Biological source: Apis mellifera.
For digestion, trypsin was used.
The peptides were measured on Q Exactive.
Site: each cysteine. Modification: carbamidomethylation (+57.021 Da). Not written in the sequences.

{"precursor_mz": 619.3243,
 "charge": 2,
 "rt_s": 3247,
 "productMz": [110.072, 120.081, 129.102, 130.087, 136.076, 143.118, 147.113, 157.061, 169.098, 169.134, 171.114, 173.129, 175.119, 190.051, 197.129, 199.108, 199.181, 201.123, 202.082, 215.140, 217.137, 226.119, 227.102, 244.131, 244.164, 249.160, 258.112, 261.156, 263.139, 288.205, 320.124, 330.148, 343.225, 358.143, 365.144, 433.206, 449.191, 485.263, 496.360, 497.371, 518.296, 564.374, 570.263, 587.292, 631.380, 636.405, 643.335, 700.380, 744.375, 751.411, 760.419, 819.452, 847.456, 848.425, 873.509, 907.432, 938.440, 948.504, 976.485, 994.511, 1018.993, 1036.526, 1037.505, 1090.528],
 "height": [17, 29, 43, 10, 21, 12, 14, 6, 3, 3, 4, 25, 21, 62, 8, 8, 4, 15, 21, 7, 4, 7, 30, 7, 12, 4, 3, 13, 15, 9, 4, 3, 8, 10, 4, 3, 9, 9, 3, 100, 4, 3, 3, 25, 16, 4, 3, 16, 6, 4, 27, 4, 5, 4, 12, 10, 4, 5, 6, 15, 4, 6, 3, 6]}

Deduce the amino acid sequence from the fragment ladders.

The precursor ion at m/z 619.3243 carries charge 2+, so its neutral mass is 1236.634 Da.

The y ions, taken from the C-terminus, build up from water plus a proton (19.018):
y1 175.119: +156.101 = R
y2 288.205: +113.086 = L/I
y4 518.296: +230.091 = possibly E + T, or M + V
y5 631.380: +113.084 = L/I
y6 760.419: +129.039 = E
y7 873.509: +113.090 = L/I
What remains between the final y ion and the whole peptide (MH+)? 364.13 = residues not identified by this step

b ions in order from the N-terminus, measured from a proton (1.007):
b2 202.082: +201.075 = possibly N + S
b3 365.144: +163.062 = Y

Sequence with mass gaps: <201.075>YLEL<230.091>LR. Each L may be isoleucine.

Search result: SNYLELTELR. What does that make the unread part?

201.075 Da is SN, whose residues add up to 201.075.
230.091 Da is TE, whose residues add up to 230.090.
Whole peptide: calculated 1236.635 Da, measured 1236.634.

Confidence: 0.95
Annotation: y1 175.119 | y2 288.205 | y4 518.296 | y5 631.380 | y6 760.419 | y7 873.509 | b2 202.082 | b3 365.144 | imm(Y) 136.076